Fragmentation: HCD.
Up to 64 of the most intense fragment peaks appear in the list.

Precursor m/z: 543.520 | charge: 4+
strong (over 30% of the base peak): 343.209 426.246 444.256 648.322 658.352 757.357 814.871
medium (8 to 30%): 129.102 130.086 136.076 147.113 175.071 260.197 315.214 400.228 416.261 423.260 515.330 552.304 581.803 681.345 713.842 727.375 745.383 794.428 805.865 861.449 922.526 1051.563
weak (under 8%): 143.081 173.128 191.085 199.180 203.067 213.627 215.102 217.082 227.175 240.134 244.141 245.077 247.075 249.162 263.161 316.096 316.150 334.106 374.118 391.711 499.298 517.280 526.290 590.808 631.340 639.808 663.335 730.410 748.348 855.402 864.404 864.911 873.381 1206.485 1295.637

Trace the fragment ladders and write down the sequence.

For the precursor at m/z 543.520 in charge state 4+, the neutral mass is 2170.051 Da.

y ions in order from the C-terminus, measured from water plus a proton (19.018):
y1 147.113: +128.095 = K
y2 260.197: +113.084 = L/I
y3 423.260: +163.063 = Y
y4 552.304: +129.044 = E
y5 681.345: +129.041 = E
y6 794.428: +113.083 = L/I
y7 922.526: +128.098 = K
y8 1051.563: +129.037 = E
y10 1295.637: +244.074 = a gap that fits D + E, or M(+15.99) + P (order open)
Interval from the last y ion to the full peptide (MH+): 875.42 = a gap (residues unknown)

b series from the N-terminal end, starting value H+ (1.007):
b2 244.141: +243.134 = a gap that fits D + K, or R + S (order open)
b3 343.209: +99.068 = V
b4 444.256: +101.047 = T
b6 658.352: +214.096 = a gap that fits D + V (order open)
b7 745.383: +87.031 = S

Given the precursor mass, the b ion at 745.383 and the y ion at 1295.637 break bonds that are 131.05 apart: M

Together the steps give (243.134 Da)VT(214.096 Da)SM(244.074 Da)EKLEEYLK, with each open stretch written as its mass. L stands for leucine or isoleucine, which have the same mass.

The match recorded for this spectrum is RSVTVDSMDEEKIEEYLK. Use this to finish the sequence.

Gap 243.134 -> RS (243.133)
Gap 214.096 -> VD (214.095)
Gap 244.074 -> DE (244.070)
The peptide's calculated mass is 2170.046 Da.

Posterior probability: 0.99
Peak annotations:
* 129.10 = y1-18
* 130.09 = y1-17
* 136.08 = Imm-Y
* 147.11 = y1
* 175.07 = internal-DS-28
* 203.07 = internal-DS
* 213.63 = b4-18^2
* 215.10 = internal-VD
* 217.08 = internal-DE-28
* 244.14 = b2
* 245.08 = internal-DE
* 247.08 = internal-MD
* 260.20 = y2
* 263.16 = b5-18^2
* 315.21 = a3
* 316.10 = internal-DSM-18
* 316.15 = internal-TVD
* 334.11 = internal-DSM
* 343.21 = b3
* 374.12 = internal-DEE
* 416.26 = a4
* 423.26 = y3
* 426.25 = b4-18
* 444.26 = b4
* 517.28 = y8-18^2
* 526.29 = y8^2
* 552.30 = y4
* 581.80 = y9-18^2
* 590.81 = y9^2
* 639.81 = y10-17^2
* 648.32 = y10^2
* 658.35 = b6
* 663.34 = y5-18
* 681.35 = y5
* 713.84 = y11^2
* 727.38 = b7-18
* 745.38 = b7
* 748.35 = y12-18^2
* 757.36 = y12^2
* 794.43 = y6
* 805.87 = y13-18^2
* 814.87 = y13^2
* 855.40 = y14-18^2
* 864.40 = y14^2
* 864.91 = y14^2+i
* 922.53 = y7
* 1051.56 = y8
* 1295.64 = y10